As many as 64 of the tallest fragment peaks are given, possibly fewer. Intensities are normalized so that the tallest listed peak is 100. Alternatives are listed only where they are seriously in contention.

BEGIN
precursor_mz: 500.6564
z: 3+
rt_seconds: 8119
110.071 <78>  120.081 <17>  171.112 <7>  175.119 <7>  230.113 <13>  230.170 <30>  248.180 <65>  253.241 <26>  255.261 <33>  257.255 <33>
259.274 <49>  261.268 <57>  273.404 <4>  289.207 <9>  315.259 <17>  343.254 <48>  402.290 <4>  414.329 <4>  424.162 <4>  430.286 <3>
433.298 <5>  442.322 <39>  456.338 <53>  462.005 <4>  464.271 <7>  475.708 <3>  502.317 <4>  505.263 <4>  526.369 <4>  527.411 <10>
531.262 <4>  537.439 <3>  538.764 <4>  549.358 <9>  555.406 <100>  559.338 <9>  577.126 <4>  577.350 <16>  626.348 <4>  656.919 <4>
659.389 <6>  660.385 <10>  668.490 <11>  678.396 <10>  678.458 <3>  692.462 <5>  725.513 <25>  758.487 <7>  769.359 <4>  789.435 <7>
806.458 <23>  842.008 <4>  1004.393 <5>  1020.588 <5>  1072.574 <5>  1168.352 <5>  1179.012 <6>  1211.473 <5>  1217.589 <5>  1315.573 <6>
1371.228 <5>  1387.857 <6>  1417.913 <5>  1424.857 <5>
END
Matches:
  (tmt)-IVLLGPTGSGK(tmt): 0.99
Calculated monoisotopic mass: 1498.9489 Da | Mass error: -1.0 ppm | Matched intensity: 35% | Bonds covered: 8 of 10 | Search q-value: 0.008 | Protein match: Adenylate kinase (MGAL_10B092028, A0A8B6H7L7) | Residues: 271-281 | Protein's organism: Mytilus galloprovincialis | Order not shown by the fragments: G8-S9, G10-K11
Peak assignments: 433.298 y2+; 577.350 y4+; 678.396 y5+; 343.254 b1+; 442.322 b2+; 555.406 b3+; 668.490 b4+; 725.513 b5+; 502.317 y3-H2O+; 559.338 y4-H2O+; 660.385 y5-H2O+; 315.259 a1+; 414.329 a2+; 527.411 a3+; 230.170 tag ion

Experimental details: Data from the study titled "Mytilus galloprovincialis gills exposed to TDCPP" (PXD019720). The sample material stems from Mytilus galloprovincialis. The sample: run type: fraction series; material: gills; mixed conditions: control, solvent control (acetone) and TDCPP 10 µg/L at 7 and 28 days; extract: high pH reversed-phase peptide fraction; fraction: fraction 8. Enzyme used for proteolysis: trypsin. Measurements were performed with LTQ Orbitrap Elite as the instrument.